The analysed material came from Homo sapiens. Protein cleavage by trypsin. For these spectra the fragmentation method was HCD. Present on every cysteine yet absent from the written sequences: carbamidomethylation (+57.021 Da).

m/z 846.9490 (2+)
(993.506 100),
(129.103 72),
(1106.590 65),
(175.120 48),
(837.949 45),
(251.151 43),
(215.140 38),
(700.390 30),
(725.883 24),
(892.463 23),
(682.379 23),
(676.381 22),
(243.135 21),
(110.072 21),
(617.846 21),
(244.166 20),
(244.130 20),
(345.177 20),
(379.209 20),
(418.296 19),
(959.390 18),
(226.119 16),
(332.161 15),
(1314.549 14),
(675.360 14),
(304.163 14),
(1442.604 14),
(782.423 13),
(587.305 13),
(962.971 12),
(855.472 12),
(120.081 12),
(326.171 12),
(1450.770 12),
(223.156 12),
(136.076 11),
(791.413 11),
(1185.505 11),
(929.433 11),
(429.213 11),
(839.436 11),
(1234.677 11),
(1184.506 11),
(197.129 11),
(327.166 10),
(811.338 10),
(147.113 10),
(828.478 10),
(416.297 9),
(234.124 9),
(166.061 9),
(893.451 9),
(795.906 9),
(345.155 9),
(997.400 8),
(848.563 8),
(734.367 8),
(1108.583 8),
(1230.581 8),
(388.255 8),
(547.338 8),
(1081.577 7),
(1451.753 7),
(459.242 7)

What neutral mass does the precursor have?
Subtract 1.00728 from the m/z and multiply the result by 2: 1691.883 Da.

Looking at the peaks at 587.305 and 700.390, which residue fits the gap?
Between the peaks lies a gap of 113.085, matching leucine or isoleucine (L/I), for which the residue mass is 113.084.

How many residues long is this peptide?
14 residues in total.

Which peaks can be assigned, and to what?
175.120 y1 | 215.140 a2 | 243.135 b2 | 244.130 internal DK | 326.171 b3-H2O | 327.166 internal TDK-H2O | 345.177 internal TDK | 416.297 y3 | 547.338 y4 | 587.305 b5 | 617.846 y10^2+ | 675.360 y11^2+ | 676.381 y5 | 682.379 b6-H2O | 700.390 b6 | 725.883 y12^2+ | 782.423 y13^2+ | 791.413 y6 | 837.949 precursor-H2O^2+ | 892.463 y7 | 993.506 y8 | 1106.590 y9 | 1234.677 y10 | 1450.770 y12

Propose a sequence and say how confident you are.
1. EITDKITTDEMIKR | 99%

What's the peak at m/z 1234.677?
m/z 1234.677 is assigned as y10, that is, the last 10 residues (KITTDEMIKR), charge 1+.

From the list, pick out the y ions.
y1, y3, y4, y5, y6, y7, y8, y9, y10, y11, y12 and y13.

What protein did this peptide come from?
Sister chromatid cohesion protein PDS5 homolog A (PDS5A, Q29RF7), residues 31 to 44.